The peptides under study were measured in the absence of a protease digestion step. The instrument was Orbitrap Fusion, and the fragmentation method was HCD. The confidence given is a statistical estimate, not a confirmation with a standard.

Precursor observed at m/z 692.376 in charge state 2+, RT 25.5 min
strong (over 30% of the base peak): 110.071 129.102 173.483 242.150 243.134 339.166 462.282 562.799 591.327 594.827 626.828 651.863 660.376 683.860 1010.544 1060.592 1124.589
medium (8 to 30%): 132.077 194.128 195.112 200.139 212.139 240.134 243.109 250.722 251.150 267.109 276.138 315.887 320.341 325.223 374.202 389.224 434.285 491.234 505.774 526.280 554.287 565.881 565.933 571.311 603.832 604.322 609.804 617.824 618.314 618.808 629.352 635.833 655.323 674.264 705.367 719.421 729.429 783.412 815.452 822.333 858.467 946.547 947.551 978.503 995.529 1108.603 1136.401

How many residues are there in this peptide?
Number of residues: 11.

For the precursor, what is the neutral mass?
1382.737 Da = 2 × (m/z − 1.00728).

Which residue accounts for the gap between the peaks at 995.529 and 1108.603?
The observed gap, 113.074, agrees with the residue mass of leucine or isoleucine (L/I), 113.084.

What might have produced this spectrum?
1) KM[+15.9949]IHEKNINQL [99%]

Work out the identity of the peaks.
- 110.071: H immonium
- 212.139: b2-CH4SO
- 242.150: y2-H2O
- 243.134: y2-NH3
- 276.138: b2
- 325.223: b3-CH4SO
- 374.202: y3
- 389.224: b3
- 462.282: b4-CH4SO
- 505.774: b8 2+
- 526.280: b4
- 554.287: b9-NH3 2+
- 562.799: b9 2+
- 591.327: b5-CH4SO
- 617.824: b10-H2O 2+
- 618.314: b10-NH3 2+
- 626.828: b10 2+
- 655.323: b5
- 660.376: p-CH4SO 2+
- 683.860: p-NH3 2+
- 719.421: b6-CH4SO
- 729.429: y6
- 783.412: b6
- 858.467: y7
- 946.547: b8-CH4SO
- 947.551: b8-CH4SO isotope
- 978.503: y8-NH3
- 995.529: y8
- 1010.544: b8
- 1060.592: b9-CH4SO
- 1108.603: y9
- 1124.589: b9

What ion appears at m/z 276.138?
That's b2 at m/z 276.138, in other words the first 2 residues (KM), charge 1+.

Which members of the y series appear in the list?
y3, y6, y7, y8 and y9.

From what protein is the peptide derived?
Tuftelin (TUFT1, Q9NNX1), residues 89 to 99.